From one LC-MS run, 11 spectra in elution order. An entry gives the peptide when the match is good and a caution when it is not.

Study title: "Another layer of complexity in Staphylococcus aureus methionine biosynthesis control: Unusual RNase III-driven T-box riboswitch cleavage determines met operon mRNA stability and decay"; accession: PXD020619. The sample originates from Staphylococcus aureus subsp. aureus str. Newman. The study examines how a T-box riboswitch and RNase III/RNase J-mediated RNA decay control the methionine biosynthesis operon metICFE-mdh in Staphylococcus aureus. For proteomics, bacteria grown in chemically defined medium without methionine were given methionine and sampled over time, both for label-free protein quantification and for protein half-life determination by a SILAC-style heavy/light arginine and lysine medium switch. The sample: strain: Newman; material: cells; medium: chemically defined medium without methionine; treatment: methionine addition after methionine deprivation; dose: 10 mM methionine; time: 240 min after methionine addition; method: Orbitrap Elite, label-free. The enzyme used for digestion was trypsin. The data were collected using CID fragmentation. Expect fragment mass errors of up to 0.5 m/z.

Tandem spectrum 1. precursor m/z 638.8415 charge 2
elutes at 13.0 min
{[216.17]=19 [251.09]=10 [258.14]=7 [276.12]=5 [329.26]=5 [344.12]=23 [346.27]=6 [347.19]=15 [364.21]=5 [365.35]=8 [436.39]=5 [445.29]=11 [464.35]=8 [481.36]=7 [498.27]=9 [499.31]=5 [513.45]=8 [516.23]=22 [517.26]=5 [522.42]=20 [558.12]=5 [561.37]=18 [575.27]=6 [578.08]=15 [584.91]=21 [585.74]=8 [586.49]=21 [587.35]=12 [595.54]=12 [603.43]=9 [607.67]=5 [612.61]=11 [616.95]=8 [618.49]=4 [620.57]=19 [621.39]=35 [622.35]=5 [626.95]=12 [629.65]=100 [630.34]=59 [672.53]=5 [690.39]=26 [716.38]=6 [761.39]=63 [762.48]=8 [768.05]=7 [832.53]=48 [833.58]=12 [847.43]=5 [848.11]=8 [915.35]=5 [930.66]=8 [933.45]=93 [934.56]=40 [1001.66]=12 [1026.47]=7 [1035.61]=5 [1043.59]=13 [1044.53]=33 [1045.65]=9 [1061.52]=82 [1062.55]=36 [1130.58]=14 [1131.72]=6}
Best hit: SKQTAAETLAQ[Deamidated]K [99%]
Theoretical neutral mass: 1275.6670 Da; Backbone bonds with an ion: 10 of 11; Protein match: Pyruvate dehydrogenase E1 component subunit alpha (pdhA, P60089); Residues whose order the peaks leave open: T8-L9
Ion assignments: 216.17 [b2+], 258.14 [y2-H2O+], 276.12 [y2+], 329.26 [y3-H2O+], 344.12 [b3+], 347.19 [y3+], 445.29 [b4+], 498.27 [b5-H2O+], 516.23 [b5+], 517.26 [b5+ M+1], 522.42 [y10-H2O++], 561.37 [y5+], 586.49 [y11-H2O++], 595.54 [y11++], 629.65 [precursor-H2O++], 690.39 [y6+], 716.38 [b7+], 761.39 [y7+], 762.48 [y7+ M+1], 832.53 [y8+], 833.58 [y8+ M+1], 933.45 [y9+], 934.56 [y9+ M+1], 1001.66 [b10+], 1043.59 [y10-H2O+], 1044.53 [y10-NH3+], 1045.65 [y10-NH3+ M+1], 1061.52 [y10+], 1062.55 [y10+ M+1], 1130.58 [b11+], 1131.72 [b11+ M+1]

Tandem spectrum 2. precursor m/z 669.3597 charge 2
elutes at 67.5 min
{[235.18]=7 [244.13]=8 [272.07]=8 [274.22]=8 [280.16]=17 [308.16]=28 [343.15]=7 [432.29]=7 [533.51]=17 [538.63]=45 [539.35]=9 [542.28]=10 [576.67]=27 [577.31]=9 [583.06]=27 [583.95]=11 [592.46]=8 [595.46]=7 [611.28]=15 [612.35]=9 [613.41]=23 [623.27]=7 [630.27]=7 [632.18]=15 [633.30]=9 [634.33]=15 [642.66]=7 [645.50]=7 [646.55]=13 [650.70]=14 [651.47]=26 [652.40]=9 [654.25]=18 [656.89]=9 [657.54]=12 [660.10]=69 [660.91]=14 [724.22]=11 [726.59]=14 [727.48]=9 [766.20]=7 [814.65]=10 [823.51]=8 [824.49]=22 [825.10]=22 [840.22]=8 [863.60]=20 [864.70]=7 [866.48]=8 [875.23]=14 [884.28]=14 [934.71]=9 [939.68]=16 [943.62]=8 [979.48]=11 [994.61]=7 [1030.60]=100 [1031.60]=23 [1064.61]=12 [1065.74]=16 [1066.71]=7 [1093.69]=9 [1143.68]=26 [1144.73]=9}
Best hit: H[Carbamidomethyl]ISEALNLEVR [45%] / [Carbamidomethyl]-HISEALNLEVR [40%]
The peaks do not settle the modification site.
Ion assignments, taking the likeliest candidate: 274.22 [y2+], 280.16 [a2+], 308.16 [b2+], 577.31 [b5-H2O+], 595.46 [b5+], 613.41 [y5-NH3+], 630.27 [y5+], 660.10 [precursor-H2O++], 814.65 [y7+], 943.62 [y8+], 1030.60 [y9+], 1031.60 [y9+ M+1], 1064.61 [b9+], 1143.68 [y10+], 1144.73 [y10+ M+1]

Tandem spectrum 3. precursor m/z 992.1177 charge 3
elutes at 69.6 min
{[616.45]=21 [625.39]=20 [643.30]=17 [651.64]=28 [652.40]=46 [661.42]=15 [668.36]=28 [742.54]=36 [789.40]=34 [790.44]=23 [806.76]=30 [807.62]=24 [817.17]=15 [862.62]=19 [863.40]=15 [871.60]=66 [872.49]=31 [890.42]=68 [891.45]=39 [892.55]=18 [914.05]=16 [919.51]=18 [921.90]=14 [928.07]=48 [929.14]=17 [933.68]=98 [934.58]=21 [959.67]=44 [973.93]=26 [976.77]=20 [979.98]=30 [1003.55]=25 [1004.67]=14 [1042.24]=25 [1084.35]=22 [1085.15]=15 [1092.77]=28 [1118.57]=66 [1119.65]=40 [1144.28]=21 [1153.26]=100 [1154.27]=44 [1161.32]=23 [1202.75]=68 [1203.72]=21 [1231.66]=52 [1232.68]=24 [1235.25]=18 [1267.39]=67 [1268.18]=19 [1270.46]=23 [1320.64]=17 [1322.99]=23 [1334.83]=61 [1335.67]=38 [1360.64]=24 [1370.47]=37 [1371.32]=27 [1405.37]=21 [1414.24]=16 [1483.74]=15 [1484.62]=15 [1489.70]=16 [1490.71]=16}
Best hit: SSHQEVHENNSAYEEIDITHFAEASK via the M+2 peak [85%] / SSHQEVHEN[Deamidated]NSAYEEIDITHFAEASK via the M+1 peak [5%] / SSHQEVHENN[Deamidated]SAYEEIDITHFAEASK via the M+1 peak [5%]
A deamidated peptide is hard to tell from a heavier isotope of the unmodified one.
Theoretical neutral mass: 2971.3220 Da; Backbone bonds with an ion: 16 of 25; Protein match: Uncharacterized protein (NWMN_0377, A0A0H3K6Y7); Residues whose order the peaks leave open: H3-Q4, H7-S11, F21-E23, S25-K26
Ion assignments, taking the likeliest candidate: 616.45 [y11++ or b11-H2O++], 625.39 [b11++], 652.40 [y6+], 668.36 [b6+], 742.54 [b13++], 789.40 [y7+], 806.76 [b14++], 862.62 [y15++ or b15-H2O++], 871.60 [b15++], 890.42 [y8+], 891.45 [y8+ M+1], 928.07 [b16++], 933.68 [y24+++], 1003.55 [y9+], 1004.67 [y9+ M+1], 1042.24 [b18++], 1092.77 [b19++], 1118.57 [y10+], 1119.65 [y10+ M+1], 1153.26 [y20++], 1161.32 [b20++], 1202.75 [y21++], 1231.66 [y11+], 1232.68 [y11+ M+1], 1267.39 [y22++], 1320.64 [b12+], 1334.83 [b23++], 1360.64 [y12+], 1370.47 [b24++], 1483.74 [b13+], 1484.62 [b13+ M+1], 1489.70 [y13+], 1490.71 [y13+ M+1]

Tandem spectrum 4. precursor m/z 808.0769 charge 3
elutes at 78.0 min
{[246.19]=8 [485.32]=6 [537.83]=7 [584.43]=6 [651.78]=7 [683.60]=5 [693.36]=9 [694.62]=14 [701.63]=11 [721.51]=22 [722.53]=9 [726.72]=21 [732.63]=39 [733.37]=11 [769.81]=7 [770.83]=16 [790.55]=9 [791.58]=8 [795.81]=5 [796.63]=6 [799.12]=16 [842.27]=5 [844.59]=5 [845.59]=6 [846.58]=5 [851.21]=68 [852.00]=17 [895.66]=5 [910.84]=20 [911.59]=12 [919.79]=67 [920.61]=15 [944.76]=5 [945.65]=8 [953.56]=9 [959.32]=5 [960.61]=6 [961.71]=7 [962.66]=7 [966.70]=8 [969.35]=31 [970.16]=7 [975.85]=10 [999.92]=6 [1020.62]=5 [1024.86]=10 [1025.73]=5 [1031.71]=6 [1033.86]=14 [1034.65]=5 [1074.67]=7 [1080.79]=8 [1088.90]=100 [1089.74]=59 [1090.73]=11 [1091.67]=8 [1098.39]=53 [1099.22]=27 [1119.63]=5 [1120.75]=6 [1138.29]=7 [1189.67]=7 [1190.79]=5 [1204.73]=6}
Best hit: LIEEVHPSDVIDDDNKLQDVK via the M+1 peak [95%]
Theoretical neutral mass: 2420.2071 Da; Backbone bonds with an ion: 12 of 20; Protein match: DUF1027 domain-containing protein (NWMN_0797, A0A0H3K7Q7); Residues whose order the peaks leave open: P7-D9, N15-D19
Ion assignments: 246.19 [y2+], 485.32 [b4+], 537.83 [y9++], 651.78 [y11++], 701.63 [y12++], 721.51 [b6+], 722.53 [b6+ M+1], 844.59 [y7+], 851.21 [y15++], 919.79 [y16++], 969.35 [y17++], 1020.62 [b9+], 1033.86 [y18++], 1074.67 [y9+], 1088.90 [b19++], 1098.39 [y19++], 1119.63 [b10+], 1138.29 [b20++], 1189.67 [y10+], 1190.79 [y10+ M+1]

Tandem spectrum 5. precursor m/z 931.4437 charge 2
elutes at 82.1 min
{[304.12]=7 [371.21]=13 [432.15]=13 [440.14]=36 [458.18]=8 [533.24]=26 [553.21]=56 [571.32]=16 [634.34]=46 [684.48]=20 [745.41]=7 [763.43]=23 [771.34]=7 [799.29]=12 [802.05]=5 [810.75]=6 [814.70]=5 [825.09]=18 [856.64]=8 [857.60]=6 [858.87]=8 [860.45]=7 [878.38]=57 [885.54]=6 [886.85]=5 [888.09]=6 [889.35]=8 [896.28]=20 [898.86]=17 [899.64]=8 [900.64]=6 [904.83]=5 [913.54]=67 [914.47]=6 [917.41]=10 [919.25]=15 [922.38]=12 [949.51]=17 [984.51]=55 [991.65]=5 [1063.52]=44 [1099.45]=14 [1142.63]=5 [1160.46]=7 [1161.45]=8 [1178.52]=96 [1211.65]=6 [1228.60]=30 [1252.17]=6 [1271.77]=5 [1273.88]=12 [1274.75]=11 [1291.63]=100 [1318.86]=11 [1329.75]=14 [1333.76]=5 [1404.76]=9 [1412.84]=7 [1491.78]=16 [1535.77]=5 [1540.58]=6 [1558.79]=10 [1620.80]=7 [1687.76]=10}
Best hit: [Carbamidomethyl]-ALESIIDNADETTQER [75%]
Ion assignments: 304.12 [y2+], 371.21 [b3+], 432.15 [y3+], 440.14 [b4-H2O+], 458.18 [b4+], 533.24 [y4+], 553.21 [b5-H2O+], 571.32 [b5+], 634.34 [y5+], 684.48 [b6+], 745.41 [y6-H2O+], 763.43 [y6+], 799.29 [b7+], 802.05 [y14-H2O++], 860.45 [y7-H2O+], 878.38 [y7+], 885.54 [a8+], 913.54 [b8+], 914.47 [b8+ M+1], 922.38 [precursor-H2O++], 949.51 [y8+], 984.51 [b9+], 1063.52 [y9+], 1099.45 [b10+], 1160.46 [y10-H2O+], 1161.45 [y10-NH3+], 1178.52 [y10+], 1211.65 [b11-NH3+], 1228.60 [b11+], 1291.63 [y11+], 1329.75 [b12+], 1404.76 [y12+], 1491.78 [y13+], 1558.79 [b14+], 1620.80 [y14+], 1687.76 [b15+]

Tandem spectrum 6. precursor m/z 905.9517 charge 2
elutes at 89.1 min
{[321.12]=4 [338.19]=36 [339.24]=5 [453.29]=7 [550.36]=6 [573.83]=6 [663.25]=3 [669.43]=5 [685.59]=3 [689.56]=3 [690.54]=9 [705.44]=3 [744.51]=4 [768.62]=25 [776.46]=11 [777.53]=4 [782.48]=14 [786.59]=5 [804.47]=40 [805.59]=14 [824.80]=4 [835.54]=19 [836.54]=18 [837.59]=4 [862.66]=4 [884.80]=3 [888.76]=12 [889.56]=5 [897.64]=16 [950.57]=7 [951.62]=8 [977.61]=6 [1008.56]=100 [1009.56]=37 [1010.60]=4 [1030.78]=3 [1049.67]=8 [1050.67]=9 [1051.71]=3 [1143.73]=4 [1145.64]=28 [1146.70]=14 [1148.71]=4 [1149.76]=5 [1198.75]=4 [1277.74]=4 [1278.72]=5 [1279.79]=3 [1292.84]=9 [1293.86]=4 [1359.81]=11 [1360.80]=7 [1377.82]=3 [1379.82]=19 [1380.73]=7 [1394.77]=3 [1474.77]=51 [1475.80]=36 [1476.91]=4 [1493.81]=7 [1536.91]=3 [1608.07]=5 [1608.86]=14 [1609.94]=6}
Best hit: unidentified

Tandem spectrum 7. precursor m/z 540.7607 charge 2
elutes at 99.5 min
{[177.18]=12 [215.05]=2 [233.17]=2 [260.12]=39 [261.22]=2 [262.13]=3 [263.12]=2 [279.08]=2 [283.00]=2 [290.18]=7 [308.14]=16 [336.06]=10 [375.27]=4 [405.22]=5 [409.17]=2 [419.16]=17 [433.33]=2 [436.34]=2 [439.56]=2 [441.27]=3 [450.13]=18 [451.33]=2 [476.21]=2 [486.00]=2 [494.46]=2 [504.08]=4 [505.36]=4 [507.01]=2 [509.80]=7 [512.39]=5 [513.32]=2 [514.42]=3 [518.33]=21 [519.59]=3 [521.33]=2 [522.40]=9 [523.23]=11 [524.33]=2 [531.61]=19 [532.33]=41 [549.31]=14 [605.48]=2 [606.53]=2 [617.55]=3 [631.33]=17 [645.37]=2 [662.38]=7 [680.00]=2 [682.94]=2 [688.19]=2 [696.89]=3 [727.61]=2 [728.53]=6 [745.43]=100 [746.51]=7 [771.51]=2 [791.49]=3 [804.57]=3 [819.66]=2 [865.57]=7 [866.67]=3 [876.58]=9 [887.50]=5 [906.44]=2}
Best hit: [Carbamidomethyl]-FMNVLEDR [85%]
Theoretical neutral mass: 1079.5070 Da; Backbone bonds with an ion: 7 of 7; Protein match: 6-phosphogluconate dehydrogenase, decarboxylating (NWMN_2201, A0A0H3KID5); Residues whose order the peaks leave open: none
Ion assignments: 177.18 [a1+], 290.18 [y2+], 308.14 [a2+], 336.06 [b2+], 419.16 [y3+], 450.13 [b3+], 451.33 [b3+ M+1], 521.33 [a4+], 531.61 [precursor-H2O++], 532.33 [y4+], 549.31 [b4+], 631.33 [y5+], 662.38 [b5+], 745.43 [y6+], 746.51 [y6+ M+1], 791.49 [b6+], 876.58 [y7+], 906.44 [b7+]

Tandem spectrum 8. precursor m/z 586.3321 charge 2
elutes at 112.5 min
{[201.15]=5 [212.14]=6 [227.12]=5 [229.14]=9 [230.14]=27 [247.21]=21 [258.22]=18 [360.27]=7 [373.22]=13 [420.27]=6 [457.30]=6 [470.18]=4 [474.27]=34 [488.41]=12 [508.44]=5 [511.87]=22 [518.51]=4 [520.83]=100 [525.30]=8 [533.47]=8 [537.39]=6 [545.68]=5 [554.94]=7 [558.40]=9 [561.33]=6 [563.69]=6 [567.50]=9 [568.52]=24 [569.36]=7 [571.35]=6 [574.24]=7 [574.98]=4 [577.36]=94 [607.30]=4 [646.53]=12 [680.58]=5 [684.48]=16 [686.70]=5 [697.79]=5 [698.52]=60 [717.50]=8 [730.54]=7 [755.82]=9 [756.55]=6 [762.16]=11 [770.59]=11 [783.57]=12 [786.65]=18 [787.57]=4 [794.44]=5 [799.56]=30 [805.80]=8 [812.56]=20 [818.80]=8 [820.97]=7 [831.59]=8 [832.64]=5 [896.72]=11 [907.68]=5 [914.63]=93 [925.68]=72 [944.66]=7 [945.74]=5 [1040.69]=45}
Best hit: [Carbamidomethyl]-SLDTPIKIDL [70%]
Ion assignments: 229.14 [y2-H2O+], 230.14 [a2+ or y2-NH3+], 247.21 [y2+], 258.22 [b2+], 360.27 [y3+], 373.22 [b3+], 474.27 [b4+], 488.41 [y4+], 520.83 [b9++], 571.35 [b5+], 577.36 [precursor-H2O++], 680.58 [y6-H2O+], 684.48 [b6+], 698.52 [y6+], 794.44 [b7-H2O+], 799.56 [y7+], 812.56 [b7+], 907.68 [b8-H2O+], 914.63 [y8+], 925.68 [b8+], 1040.69 [b9+]

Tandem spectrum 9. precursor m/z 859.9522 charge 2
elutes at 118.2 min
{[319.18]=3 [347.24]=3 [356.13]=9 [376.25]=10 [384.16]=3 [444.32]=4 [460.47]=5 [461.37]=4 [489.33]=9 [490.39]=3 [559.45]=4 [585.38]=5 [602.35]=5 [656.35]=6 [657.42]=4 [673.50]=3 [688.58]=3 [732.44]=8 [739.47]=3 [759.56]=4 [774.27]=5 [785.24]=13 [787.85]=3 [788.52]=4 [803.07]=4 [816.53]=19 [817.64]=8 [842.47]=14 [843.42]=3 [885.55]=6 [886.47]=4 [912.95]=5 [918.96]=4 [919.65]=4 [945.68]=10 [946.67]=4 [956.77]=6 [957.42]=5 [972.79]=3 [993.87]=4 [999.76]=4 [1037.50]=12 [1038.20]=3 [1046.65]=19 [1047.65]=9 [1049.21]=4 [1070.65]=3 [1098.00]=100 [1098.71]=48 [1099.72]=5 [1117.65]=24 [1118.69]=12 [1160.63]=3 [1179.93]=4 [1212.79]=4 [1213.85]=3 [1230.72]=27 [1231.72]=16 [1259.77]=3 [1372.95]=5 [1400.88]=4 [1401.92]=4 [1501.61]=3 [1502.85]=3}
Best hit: [Carbamidomethyl]-FNGILATEGAEVLEAK [70%]
Ion assignments: 319.18 [b2+], 347.24 [y3+], 376.25 [b3+], 460.47 [y4+], 489.33 [b4+], 490.39 [b4+ M+1], 559.45 [y5+], 585.38 [b5-NH3+], 602.35 [b5+], 656.35 [b6-NH3+], 673.50 [b6+], 688.58 [y6+], 759.56 [y7+], 816.53 [y8+], 817.64 [y8+ M+1], 885.55 [b8-H2O+], 945.68 [y9+], 946.67 [y9+ M+1], 1046.65 [y10+], 1047.65 [y10+ M+1], 1117.65 [y11+], 1118.69 [y11+ M+1], 1160.63 [b11+], 1212.79 [y12-H2O+], 1213.85 [y12-H2O+ M+1], 1230.72 [y12+], 1231.72 [y12+ M+1], 1259.77 [b12+], 1400.88 [y14+], 1401.92 [y14+ M+1]

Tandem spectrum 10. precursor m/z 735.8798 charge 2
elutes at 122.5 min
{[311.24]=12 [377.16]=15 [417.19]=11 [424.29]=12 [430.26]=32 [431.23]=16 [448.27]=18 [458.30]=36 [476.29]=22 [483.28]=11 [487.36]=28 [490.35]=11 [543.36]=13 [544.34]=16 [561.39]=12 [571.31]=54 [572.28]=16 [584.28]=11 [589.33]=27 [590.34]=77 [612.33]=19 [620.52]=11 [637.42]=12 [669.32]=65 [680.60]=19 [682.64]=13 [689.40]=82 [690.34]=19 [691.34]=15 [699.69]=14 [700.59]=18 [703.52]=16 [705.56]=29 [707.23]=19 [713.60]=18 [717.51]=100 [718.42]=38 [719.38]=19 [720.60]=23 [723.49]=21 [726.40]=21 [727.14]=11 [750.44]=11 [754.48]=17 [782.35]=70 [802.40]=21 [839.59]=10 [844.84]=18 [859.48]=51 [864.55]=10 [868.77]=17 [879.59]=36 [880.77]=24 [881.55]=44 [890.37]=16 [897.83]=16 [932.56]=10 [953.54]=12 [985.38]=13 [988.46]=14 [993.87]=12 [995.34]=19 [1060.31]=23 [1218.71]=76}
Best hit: [Delta:H(2)C(2)]-IIDDEGIVC[Carbamidomethyl]PVSK [85%]
Theoretical neutral mass: 1469.7436 Da; Backbone bonds with an ion: 7 of 12; Protein match: Glycine--tRNA ligase (glyQS, A6QHA8); Residues whose order the peaks leave open: I1-I2, P10-K13
Ion assignments: 430.26 [y4+], 483.28 [b4+], 584.28 [a5+], 590.34 [y5+], 612.33 [b5+], 669.32 [b6+], 689.40 [y6+], 690.34 [y6+ M+1], 727.14 [precursor-H2O++], 782.35 [b7+], 802.40 [y7+], 859.48 [y8+], 881.55 [b8+], 988.46 [y9+], 1218.71 [y11+]

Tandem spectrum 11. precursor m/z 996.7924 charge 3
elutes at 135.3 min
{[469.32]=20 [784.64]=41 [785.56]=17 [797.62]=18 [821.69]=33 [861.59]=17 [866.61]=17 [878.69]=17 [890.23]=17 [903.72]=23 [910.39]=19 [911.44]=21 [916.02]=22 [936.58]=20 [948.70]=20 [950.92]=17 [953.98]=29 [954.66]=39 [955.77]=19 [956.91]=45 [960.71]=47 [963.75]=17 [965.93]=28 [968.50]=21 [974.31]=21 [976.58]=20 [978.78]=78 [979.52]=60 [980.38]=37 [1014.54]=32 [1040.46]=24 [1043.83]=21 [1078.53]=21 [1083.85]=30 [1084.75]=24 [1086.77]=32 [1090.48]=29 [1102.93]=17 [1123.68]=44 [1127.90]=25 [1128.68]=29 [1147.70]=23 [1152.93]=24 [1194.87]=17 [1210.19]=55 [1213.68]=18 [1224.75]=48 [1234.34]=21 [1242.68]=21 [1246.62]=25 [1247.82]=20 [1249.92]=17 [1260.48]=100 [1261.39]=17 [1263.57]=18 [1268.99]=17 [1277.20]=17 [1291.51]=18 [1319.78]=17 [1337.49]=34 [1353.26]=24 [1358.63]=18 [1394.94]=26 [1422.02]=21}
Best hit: NAVAITYTGDGGSSQ[Deamidated]GDFYEGINFAAAYK [50%] / N[Deamidated]AVAITYTGDGGSSQGDFYEGINFAAAYK [5%]
The peaks do not settle the modification site.
Ion assignments, taking the likeliest candidate: 469.32 [b5+], 784.64 [y7+], 785.56 [y7+ M+1], 936.58 [y9-H2O+], 954.66 [y9+], 955.77 [y9+ M+1], 963.75 [y18++], 1083.85 [y10+], 1084.75 [y10+ M+1], 1128.68 [y22++], 1210.19 [y23++], 1224.75 [b24-H2O++], 1246.62 [y11+], 1260.48 [b25-H2O++ or y24++], 1422.02 [b28++]